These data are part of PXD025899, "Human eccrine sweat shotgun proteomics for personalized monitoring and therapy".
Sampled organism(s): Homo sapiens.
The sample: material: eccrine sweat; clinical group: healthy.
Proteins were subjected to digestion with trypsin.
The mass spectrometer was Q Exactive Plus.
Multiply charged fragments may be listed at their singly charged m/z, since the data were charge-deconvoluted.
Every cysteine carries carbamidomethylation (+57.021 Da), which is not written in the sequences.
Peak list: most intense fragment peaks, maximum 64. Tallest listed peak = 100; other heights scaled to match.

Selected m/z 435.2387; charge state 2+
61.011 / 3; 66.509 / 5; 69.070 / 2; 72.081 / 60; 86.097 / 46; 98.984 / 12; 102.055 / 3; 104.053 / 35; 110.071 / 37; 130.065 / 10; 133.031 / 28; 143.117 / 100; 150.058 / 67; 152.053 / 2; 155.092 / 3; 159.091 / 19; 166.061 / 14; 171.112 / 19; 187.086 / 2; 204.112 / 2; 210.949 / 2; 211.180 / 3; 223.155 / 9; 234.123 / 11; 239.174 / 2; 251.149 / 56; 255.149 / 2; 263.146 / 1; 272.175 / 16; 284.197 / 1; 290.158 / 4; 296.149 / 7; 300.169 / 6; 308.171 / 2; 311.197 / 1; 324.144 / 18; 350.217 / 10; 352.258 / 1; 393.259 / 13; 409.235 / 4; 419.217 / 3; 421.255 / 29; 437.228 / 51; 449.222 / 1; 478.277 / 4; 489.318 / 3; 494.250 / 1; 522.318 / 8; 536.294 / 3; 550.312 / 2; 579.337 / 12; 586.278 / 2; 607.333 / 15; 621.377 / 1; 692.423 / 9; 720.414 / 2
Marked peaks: 150.058 (y1), 449.222 (y3), 586.278 (y4), 171.112 (b2), 284.197 (b3), 421.255 (b4), 607.333 (b5), 720.414 (b6), 143.117 (a2), 393.259 (a4), 579.337 (a5), 692.423 (a6), 223.155 (internal IH-CO), 251.149 (internal IH), 272.175 (internal WI-CO), 296.149 (internal HW-CO), 300.169 (internal WI), 324.144 (internal HW), 350.217 (internal VIH), 437.228 (internal IHW), 536.294 (internal VIHW), 550.312 (internal IHWI), 72.081 (imm. V), 86.097 (imm. L/I), 104.053 (imm. M), 110.071 (imm. H), 159.091 (imm. W)
Putative peptide: AVIHWIM (high)
Chemical formula: C42H64N10O8S
Protein: Carboxypeptidase E (CPE, P16870)
Position in protein: 231-237
Neutral mass: 868.463 Da
Stretches of unproven order: A1-V2